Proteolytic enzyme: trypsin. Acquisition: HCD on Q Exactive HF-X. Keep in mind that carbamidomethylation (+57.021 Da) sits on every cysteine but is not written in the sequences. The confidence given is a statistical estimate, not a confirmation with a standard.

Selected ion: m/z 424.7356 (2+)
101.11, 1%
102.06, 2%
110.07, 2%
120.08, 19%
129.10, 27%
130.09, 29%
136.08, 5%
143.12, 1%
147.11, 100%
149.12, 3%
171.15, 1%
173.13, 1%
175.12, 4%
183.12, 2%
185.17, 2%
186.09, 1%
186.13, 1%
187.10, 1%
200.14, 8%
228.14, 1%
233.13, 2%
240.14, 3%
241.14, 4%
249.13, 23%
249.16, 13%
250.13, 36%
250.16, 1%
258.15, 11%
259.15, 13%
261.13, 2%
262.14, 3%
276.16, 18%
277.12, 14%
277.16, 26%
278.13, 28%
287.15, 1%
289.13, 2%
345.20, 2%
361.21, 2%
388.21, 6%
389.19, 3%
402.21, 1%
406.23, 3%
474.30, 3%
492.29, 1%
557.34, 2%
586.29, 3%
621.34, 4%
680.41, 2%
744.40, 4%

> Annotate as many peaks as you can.
147.11 y1, 262.14 y2, 361.21 y3, 474.30 y4, 621.34 y5, 228.14 b2, 129.10 y1-H2O, 130.09 y1-NH3, 557.34 y5-CH4SO, 200.14 a2, 101.11 immonium K

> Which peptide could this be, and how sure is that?
* NLM(+15.99)IVDK	99%

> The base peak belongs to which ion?
Ion: y1. m/z: 147.11. Corresponds to the last residue (K), charge 1+.

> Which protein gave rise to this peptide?
NADP-dependent malic enzyme (RAK27_14050, A0AAW9K4X3, Carnobacterium maltaromaticum), residues 211 to 217.